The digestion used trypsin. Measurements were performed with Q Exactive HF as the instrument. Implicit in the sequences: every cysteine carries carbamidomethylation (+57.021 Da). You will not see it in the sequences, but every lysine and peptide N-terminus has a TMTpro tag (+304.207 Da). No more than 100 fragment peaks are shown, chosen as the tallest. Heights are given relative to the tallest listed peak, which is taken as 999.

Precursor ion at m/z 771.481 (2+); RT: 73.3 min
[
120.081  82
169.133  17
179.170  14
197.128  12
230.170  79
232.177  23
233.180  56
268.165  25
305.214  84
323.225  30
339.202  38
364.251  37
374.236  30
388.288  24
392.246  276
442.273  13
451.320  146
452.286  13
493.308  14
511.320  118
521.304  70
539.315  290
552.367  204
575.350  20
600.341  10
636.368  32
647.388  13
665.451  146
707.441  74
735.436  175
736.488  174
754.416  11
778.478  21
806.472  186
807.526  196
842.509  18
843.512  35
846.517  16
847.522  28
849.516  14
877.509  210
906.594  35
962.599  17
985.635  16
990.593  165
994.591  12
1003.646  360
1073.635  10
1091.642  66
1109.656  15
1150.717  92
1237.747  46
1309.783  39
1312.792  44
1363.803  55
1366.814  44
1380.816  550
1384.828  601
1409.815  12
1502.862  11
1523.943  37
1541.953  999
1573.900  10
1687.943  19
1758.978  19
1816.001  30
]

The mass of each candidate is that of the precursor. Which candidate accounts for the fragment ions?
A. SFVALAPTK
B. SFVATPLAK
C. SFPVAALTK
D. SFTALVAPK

It's C: SFPVAALTK. Ion types: b and y; matched: 8 for A, 6 for B, 16 for C and 7 for D.

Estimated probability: 0.99
Peaks accounted for: 451.32 (y1), 552.37 (y2), 665.45 (y3), 736.49 (y4), 807.53 (y5), 906.59 (y6), 1003.65 (y7), 1150.72 (y8), 392.25 (b1), 539.32 (b2), 636.37 (b3), 735.44 (b4), 806.47 (b5), 877.51 (b6), 990.59 (b7), 1091.64 (b8), 985.64 (y7-H2O), 521.30 (b2-H2O), 1073.64 (b8-H2O), 364.25 (a1), 511.32 (a2), 707.44 (a4), 778.48 (a5), 849.52 (a6), 962.60 (a7), 1541.95 (prec), 169.13 (internal PV-CO), 197.13 (internal PV), 268.17 (internal PVA), 339.20 (internal PVAA), 452.29 (internal PVAAL), 120.08 (immonium F), 305.21 (intact tag)